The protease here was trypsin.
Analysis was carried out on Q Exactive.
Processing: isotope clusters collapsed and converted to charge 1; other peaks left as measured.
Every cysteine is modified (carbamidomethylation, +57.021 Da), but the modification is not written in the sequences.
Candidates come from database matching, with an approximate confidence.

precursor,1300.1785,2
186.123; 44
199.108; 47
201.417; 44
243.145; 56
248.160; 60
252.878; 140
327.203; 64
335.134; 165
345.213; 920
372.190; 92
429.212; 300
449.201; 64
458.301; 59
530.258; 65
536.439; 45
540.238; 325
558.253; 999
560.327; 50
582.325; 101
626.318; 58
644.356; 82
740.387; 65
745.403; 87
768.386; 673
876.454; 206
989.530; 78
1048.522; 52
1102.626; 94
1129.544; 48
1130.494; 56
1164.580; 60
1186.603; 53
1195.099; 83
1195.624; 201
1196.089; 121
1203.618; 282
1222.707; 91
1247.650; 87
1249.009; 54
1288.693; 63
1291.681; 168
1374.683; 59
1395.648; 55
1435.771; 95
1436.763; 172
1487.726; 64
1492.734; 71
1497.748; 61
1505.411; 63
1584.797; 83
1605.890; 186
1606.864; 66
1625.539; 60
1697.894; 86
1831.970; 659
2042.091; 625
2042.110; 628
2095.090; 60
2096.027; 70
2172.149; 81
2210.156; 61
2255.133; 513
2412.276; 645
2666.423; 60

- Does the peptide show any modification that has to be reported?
  The answer is no.

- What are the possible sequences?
  ADGGKEPLPEGIFWLLMTGEIPTK (prob. 0.99)

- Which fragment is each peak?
  b6+ at 558.253, y3+ at 345.213, b8+ at 768.386, y16+ at 1831.970, y18+ at 2042.110, b21+ at 2255.133, b6-H2O+ at 540.238, b5+ at 429.212, y8+ at 876.454, y14+ at 1605.890, precursor-NH3++ at 1291.681, y12+ at 1435.771, y10+ at 1102.626, GGKE internal at 372.190, y7+ at 745.403, y6+ at 644.356, y9+ at 989.530, a6+ at 530.258, y3-H2O+ at 327.203, y11+ at 1288.693, b14+ at 1497.748, b12+ at 1164.580, y2+ at 248.160, y4+ at 458.301, GGK internal at 243.145, IFWL internal at 560.327, PT internal at 199.108, GK internal at 186.123